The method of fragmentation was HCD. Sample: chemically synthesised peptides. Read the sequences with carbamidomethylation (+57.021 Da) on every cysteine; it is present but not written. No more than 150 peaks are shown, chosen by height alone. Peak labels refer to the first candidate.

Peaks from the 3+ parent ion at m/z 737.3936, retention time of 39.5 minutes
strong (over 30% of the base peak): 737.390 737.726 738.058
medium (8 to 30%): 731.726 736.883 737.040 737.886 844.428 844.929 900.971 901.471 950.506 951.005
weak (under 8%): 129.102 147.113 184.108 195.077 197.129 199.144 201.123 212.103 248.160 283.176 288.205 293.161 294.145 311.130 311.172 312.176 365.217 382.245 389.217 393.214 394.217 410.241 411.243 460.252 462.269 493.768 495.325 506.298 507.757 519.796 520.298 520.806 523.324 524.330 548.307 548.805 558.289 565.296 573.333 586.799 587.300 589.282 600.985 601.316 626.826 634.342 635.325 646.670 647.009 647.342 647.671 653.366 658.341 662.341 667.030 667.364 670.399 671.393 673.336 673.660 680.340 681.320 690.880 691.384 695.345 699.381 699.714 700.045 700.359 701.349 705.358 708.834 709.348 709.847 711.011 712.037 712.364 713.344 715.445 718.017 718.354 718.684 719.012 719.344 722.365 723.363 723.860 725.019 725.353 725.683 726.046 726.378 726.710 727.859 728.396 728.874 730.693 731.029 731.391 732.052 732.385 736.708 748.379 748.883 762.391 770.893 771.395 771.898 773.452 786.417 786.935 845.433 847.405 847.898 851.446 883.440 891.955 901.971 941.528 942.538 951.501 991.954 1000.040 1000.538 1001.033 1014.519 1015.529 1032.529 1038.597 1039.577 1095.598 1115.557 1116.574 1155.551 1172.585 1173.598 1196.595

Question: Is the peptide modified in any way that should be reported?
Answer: Nope.

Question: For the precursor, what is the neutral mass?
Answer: Result 2209.159 Da; calc: (m/z − 1.00728) × 3.

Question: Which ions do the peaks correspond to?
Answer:
y1	147.113
y2	248.160
y9	941.528
y10	1038.597
y10^2	519.796
y11	1095.598
y11^2	548.307
y13^2	690.880
y14^2	770.893
y15^2	844.428
y16^2	900.971
y17^2	950.506
y18^2	1000.040
y18^3	667.030
y19^3	699.381
b2	212.103
b3	311.172
b4	410.241
b5	523.324
b6	670.399
b8^2	493.768
b9	1115.557
b9^2	558.289
b10	1172.585
b10^2	586.799
b11^2	635.325
b13^2	748.379
b19^2	1032.529
y1-H2O	129.102
y4-NH3^2	201.123
y9-H2O^2	462.269
b2-NH3	195.077
b3-H2O	293.161
b3-NH3	294.145
b4-NH3	393.214
b5-NH3	506.298
b6-NH3	653.366
b10-NH3	1155.551
a2	184.108
a3	283.176
a4	382.245
precursor-H2O^3	731.391
precursor^3	737.390
internal PV	197.129
internal VV	199.144
b3 13C	312.176
b4-NH3 13C	394.217
b4 13C	411.243
y10^2 13C	520.298
b5 13C	524.330
y11^2 13C	548.805
b10^2 13C	587.300
y18^3 13C	667.364
y13^2 13C	691.384
y19^3 13C	699.714
y19^3 13C2	700.045
precursor-H2O^3 13C	731.726
precursor^3 13C	737.726
precursor^3 13C2	738.058
b13^2 13C	748.883
y14^2 13C	771.395
y14^2 13C2	771.898
y15^2 13C	844.929
y15^2 13C2	845.433
y16^2 13C	901.471
y16^2 13C2	901.971
y9 13C	942.538
y17^2 13C	951.005
y17^2 13C2	951.501
y18^2 13C	1000.538
y18^2 13C2	1001.033
b10 13C	1173.598

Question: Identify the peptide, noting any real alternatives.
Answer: NPVVLFCREGPPEPVTAVTK (99%)